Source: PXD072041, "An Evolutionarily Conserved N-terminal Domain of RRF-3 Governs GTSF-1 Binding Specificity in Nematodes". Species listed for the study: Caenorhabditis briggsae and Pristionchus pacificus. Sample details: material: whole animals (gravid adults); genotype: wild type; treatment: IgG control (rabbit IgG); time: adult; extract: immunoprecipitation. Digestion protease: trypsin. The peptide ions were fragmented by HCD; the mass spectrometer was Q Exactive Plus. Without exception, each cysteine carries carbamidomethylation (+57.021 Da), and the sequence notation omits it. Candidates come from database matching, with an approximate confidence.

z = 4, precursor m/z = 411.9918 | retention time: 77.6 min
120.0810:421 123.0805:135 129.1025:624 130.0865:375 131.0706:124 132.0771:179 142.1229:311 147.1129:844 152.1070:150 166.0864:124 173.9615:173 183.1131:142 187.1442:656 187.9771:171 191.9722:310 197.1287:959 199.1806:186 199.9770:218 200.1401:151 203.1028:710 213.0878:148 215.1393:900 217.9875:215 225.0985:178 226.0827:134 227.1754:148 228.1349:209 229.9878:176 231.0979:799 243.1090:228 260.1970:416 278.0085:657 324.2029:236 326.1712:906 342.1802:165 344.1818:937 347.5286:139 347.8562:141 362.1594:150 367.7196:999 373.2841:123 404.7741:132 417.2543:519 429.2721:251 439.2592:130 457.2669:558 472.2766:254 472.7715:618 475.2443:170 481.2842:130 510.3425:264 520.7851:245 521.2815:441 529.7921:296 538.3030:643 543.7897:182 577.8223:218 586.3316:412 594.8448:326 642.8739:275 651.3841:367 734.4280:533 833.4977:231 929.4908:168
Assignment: LTEILNQVSHHILK
Assignment confidence: 99%
Other contenders: -
Modifications: none; Monoisotopic mass: 1643.9359 Da; Precursor error: +1.3 ppm; Explained intensity: 76%; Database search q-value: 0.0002; Taxon: Pristionchus pacificus; Measured neutral mass: 1643.938 Da
Explained peaks: y1-H2O (129.1025); y1-NH3 (130.0865); y1 (147.1129); y3++ (187.1442); b2-H2O (197.1287); int(IL-CO) (199.1806); int(LN-CO) (200.1401); int(TE-CO) (203.1028); int(TE-H2O) (213.0878); b2 (215.1393); int(SH) (225.0985); int(IL) (227.1754); int(LN) (228.1349); int(TE) (231.0979); int(NQ) (243.1090); y2 (260.1970); y5++ (324.2029); b3-H2O (326.1712); int(NQV) (342.1802); b3 (344.1818); int(SHH) (362.1594); y6++ (367.7196); y3 (373.2841); y7++ (417.2543); a4 (429.2721); b4-H2O (439.2592); b4 (457.2669); y8-H2O++ (472.2766); y8-NH3++ (472.7715); int(SHHI) (475.2443); y8++ (481.2842); y4 (510.3425); y9-NH3++ (529.7921); y9++ (538.3030); y10-NH3++ (586.3316); y10++ (594.8448); y11-NH3++ (642.8739); y11++ (651.3841); y6 (734.4280); y7 (833.4977)